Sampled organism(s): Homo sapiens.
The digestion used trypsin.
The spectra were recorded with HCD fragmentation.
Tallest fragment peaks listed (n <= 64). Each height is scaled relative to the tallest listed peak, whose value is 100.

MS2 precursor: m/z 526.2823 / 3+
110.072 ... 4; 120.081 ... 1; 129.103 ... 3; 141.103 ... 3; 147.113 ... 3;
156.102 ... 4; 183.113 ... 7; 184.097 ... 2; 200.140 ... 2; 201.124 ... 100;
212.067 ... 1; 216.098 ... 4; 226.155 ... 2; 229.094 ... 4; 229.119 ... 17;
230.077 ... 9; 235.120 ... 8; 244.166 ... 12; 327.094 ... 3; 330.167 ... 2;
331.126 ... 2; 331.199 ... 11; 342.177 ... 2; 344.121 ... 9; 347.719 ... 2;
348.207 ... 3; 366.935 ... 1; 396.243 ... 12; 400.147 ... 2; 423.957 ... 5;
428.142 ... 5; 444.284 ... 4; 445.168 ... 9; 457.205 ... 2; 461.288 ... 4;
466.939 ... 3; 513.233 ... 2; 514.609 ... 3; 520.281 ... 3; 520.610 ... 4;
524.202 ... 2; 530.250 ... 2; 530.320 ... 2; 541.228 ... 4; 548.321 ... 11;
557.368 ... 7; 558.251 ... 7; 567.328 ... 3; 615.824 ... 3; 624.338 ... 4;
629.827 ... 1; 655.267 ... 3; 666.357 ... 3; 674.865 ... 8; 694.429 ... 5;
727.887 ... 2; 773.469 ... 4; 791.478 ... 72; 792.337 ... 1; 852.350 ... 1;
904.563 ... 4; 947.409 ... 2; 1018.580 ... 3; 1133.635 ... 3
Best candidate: DLTNNN[Deamidated]IPHLLSPK (80%); else DLTNN[Deamidated]NIPHLLSPK (20%)
From protein: Cyclin-dependent kinase-like 5 (CDKL5, O76039); Residues: 396-409; Taxon: Homo sapiens; Observed mass: 1575.825 Da
Assigned peaks for the leading candidate: 110.072 Imm-H; 129.103 y1-H2O+; 147.113 y1+; 201.124 a2+; 216.098 int(TN); 226.155 y2-H2O+; 229.094 int(NN); 229.119 b2+; 230.077 int(NN[Deamidated]); 235.120 int(PH); 244.166 y2+; 330.167 b3+; 331.199 y3+; 344.121 int(NNN[Deamidated]); 347.719 y6++; 396.243 y7++; 444.284 y4+; 445.168 int(TNNN[Deamidated]); 457.205 int(NNN[Deamidated]I); 461.288 int(IPHL); 520.281 precursor-H2O+++; 520.610 precursor-NH3+++; 541.228 b5-NH3+; 548.321 int(PHLLS); 557.368 y5+; 558.251 b5+; 615.824 y11-NH3++; 624.338 y11++; 655.267 b6-H2O+; 666.357 y12-NH3++; 674.865 y12++; 694.429 y6+; 773.469 y7-H2O+; 791.478 y7+; 904.563 y8+; 1133.635 y10+